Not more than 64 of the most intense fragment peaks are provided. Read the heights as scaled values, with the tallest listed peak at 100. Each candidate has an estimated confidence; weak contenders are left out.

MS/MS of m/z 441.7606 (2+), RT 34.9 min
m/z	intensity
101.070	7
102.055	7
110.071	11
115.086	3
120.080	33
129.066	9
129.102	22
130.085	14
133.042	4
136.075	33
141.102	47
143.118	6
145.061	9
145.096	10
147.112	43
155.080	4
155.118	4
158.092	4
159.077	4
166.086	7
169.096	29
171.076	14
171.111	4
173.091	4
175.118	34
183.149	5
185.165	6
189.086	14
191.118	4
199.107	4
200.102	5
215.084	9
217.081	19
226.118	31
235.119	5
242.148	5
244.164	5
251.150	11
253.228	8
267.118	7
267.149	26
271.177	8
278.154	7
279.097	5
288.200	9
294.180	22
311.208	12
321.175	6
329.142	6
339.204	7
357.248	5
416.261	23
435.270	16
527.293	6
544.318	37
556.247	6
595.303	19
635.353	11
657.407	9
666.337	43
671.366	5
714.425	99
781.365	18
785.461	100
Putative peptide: PAGLQGALR
Certainty: high, 99%
Mods: none | Theoretical neutral mass: 881.5083 Da | Explained intensity: 48% | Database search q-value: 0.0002 | Source protein: Dihydroorotate dehydrogenase (quinone), mitochondrial (DHODH, Q02127) | Neutral mass: 881.507 Da | Order not shown by the fragments: G6-A7
Peaks accounted for: y1 175.12, y2 288.20, y4 416.26, y5 544.32, y6 657.41, y7 714.43, y8 785.46, b2 169.10, b3 226.12, b4 339.20, y1-NH3 158.09, y2-NH3 271.18, y5-NH3 527.29, a2 141.10, a4 311.21, internal AG 129.07, internal GL-CO 143.12, internal GL 171.11, internal LQ 242.15, immonium Q 101.07

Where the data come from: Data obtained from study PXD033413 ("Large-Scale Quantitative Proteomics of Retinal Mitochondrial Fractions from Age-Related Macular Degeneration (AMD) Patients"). The sample is from Homo sapiens. Conditions of this sample: material: retinal pigment epithelium, organelle-enriched fraction; clinical group: no AMD (Minnesota Grading System stage 1). The enzyme used for digestion was trypsin. MS used: Orbitrap Fusion Lumos.